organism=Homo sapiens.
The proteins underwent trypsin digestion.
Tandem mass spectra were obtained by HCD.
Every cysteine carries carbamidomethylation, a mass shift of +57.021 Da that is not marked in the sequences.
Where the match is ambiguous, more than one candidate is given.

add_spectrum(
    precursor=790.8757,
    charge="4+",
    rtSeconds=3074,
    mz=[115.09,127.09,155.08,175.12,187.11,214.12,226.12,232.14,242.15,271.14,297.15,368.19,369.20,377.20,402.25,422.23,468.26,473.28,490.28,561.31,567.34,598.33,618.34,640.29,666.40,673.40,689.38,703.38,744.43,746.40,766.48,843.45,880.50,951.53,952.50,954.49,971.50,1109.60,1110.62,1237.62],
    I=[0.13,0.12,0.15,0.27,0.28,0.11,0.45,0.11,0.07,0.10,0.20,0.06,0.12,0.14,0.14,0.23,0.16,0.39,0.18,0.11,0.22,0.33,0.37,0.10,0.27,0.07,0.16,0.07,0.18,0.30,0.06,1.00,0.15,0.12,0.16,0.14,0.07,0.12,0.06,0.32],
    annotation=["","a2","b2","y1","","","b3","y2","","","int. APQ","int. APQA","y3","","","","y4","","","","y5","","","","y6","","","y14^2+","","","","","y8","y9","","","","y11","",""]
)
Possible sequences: {"GPADSGWMPQ[Deamidated]AAPCLSGAPQASAADVVVVHGR": 0.70, "GPADSGWMPQAAPCLSGAPQASAADVVVVHGR at M+1": 0.20}